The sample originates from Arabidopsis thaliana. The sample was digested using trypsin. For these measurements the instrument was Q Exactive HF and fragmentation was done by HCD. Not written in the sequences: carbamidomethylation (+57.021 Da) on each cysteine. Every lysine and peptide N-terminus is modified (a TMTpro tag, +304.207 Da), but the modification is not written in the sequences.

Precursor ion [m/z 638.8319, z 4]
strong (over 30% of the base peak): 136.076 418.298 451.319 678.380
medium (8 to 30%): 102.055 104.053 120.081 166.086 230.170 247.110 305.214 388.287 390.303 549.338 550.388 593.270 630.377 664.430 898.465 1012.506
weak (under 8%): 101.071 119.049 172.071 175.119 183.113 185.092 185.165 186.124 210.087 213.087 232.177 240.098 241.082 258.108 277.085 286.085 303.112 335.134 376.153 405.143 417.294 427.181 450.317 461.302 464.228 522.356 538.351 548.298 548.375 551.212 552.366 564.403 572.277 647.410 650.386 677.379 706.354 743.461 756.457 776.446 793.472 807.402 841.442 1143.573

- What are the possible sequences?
  LMEYGNMLVM(+15.99)EQENVK
Reliability: fairly confident, 90%
Alternatives: LMEYGNM(+15.99)LVMEQENVK [doubtful, 10%]

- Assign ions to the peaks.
  y1 +K 451.32, y2 +V 550.39, y3 +N 664.43, y4 +E 793.47, b1 +L 418.30, b2 +M 549.34, b3 +E 678.38, b4 +Y 841.44, b5 +G 898.47, b6 +N 1012.51, y3-NH3 647.41, y4-NH3 776.45, a1 390.30, a3 650.39, int. GN 172.07, int. EQ-H2O 240.10, int. VM(+15.99) 247.11, int. EQ 258.11, int. M(+15.99)E 277.09, int. GNM 303.11, int. YGN 335.13, int. VM(+15.99)E 376.15, int. M(+15.99)EQ 405.14, immonium Q 101.07, immonium E 102.06, immonium M 104.05, immonium Y 136.08, whole tag 305.21